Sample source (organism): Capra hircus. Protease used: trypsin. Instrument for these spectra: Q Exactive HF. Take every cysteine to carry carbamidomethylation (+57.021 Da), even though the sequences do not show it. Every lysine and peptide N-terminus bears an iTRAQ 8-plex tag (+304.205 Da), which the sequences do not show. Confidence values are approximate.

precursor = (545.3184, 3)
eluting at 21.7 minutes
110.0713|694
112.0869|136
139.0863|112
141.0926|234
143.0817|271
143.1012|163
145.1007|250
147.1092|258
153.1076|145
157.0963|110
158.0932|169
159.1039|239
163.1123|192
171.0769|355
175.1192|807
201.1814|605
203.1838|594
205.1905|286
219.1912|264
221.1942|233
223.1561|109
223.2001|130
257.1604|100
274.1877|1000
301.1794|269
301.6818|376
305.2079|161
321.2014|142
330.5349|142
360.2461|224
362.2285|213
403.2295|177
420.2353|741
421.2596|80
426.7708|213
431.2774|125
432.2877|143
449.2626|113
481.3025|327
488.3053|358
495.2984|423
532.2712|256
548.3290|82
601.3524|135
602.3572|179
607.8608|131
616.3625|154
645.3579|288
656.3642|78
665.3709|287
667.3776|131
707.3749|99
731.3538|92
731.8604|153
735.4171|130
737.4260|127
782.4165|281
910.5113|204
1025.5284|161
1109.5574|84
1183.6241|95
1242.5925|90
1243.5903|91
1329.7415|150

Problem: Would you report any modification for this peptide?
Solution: No, none.

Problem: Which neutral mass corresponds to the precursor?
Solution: Take the m/z, subtract 1.00728, multiply what remains by 3, and you get 1632.933 Da.

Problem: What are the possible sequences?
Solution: DKHIEEVR
Conf.: very strong

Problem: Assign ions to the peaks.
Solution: {"110.0713": "imm. H", "112.0869": "imm. R-NH3", "158.0932": "y1-NH3", "175.1192": "y1", "257.1604": "y2-NH3", "274.1877": "y2", "403.2295": "y3", "420.2353": "b1", "426.7708": "b2++", "495.2984": "b3++", "532.2712": "y4", "607.8608": "y7++", "616.3625": "b5++", "645.3579": "y5", "782.4165": "y6"}

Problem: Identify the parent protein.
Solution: Stathmin (STMN1, A0A452FTR2), residues 127 to 134.